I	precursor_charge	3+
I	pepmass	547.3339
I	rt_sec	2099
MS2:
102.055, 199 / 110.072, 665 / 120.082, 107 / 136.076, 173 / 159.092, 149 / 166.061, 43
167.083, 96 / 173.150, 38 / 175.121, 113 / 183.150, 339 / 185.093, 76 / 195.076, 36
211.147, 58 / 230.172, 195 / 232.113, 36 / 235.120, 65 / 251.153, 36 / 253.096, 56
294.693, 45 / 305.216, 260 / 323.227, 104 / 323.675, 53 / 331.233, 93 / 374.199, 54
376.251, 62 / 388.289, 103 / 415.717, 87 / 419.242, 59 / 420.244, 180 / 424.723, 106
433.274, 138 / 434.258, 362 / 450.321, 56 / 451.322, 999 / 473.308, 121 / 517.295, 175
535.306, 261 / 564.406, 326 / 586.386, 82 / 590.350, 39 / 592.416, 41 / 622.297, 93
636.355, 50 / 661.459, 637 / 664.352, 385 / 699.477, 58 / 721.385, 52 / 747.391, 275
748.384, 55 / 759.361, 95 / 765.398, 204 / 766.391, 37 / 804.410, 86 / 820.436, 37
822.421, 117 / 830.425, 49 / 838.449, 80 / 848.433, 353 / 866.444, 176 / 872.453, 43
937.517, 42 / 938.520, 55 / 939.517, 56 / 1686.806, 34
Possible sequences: {"(+304.21)-ETETTLPIK(+304.21)": 0.99}
Formula: C61[13C]14H128N12[15N]4O23
Intensity explained: 56%
Cleavages seen: 8 of 8
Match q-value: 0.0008
Organism: Mus musculus
Precursor neutral mass: 1638.980 Da
Order taken from the database: none
Peak assignments:
immonium E: 102.06
int(LP-CO): 183.15
int(LP): 211.15
tag ion: 305.22
y3^2: 331.23
b1: 434.26
y1: 451.32
b2-H2O: 517.30
b2: 535.31
y2: 564.41
a3: 636.36
y3: 661.46
b3: 664.35
b4-H2O: 747.39
b4: 765.40
a5: 838.45
b5-H2O: 848.43
b5: 866.44

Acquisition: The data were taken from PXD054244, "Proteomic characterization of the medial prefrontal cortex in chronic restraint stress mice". The biological source of the sample is Mus musculus. Conditions of this sample: material: medial prefrontal cortex. The protease here was trypsin. Instrument of acquisition: Orbitrap Fusion Lumos.